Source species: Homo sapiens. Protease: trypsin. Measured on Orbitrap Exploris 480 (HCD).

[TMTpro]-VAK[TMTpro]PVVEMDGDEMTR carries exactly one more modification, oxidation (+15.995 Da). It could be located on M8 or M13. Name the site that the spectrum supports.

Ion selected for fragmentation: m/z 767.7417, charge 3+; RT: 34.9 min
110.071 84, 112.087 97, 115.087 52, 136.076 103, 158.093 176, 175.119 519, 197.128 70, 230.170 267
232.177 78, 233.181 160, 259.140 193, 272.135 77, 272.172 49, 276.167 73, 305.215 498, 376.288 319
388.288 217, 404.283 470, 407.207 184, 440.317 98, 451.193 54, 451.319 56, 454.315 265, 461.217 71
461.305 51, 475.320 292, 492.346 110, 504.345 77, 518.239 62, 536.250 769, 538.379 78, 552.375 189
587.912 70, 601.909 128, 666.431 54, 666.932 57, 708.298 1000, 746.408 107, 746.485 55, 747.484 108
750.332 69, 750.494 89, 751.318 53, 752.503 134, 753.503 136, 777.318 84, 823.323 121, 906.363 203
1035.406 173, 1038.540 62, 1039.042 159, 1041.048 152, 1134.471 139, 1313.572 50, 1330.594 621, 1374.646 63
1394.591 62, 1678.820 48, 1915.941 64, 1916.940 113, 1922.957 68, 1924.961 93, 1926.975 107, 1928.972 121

The ions y3 at 407.207, y4 at 536.250 and y6 at 708.298 fit M8 and not M13. The location is M8: [TMTpro]-VAK[TMTpro]PVVEM[Oxidation]DGDEMTR.

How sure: 0.99
Peak annotations: 708.298 -> y6; 536.250 -> y4; 1330.594 -> y12-CH4SO; 175.119 -> y1; 305.215 -> cleaved tag; 404.283 -> b1; 376.288 -> a1; 475.320 -> b2; 454.315 -> b3 2+; 906.363 -> y8-CH4SO; 259.140 -> y2-NH3; 552.375 -> b5 2+; 407.207 -> y3; 158.093 -> y1-NH3; 1035.406 -> y9-CH4SO; 1134.471 -> y10-CH4SO; 601.909 -> b6 2+; 823.323 -> y7; 746.408 -> prec-CH4SO 3+; 112.087 -> imm(R-NH3); 504.345 -> int. AK[TMTpro]; 276.167 -> y2; 197.128 -> int. PV; 1394.591 -> y12; 518.239 -> y4-H2O; 666.932 -> b7 2+ 13C; 666.431 -> b7 2+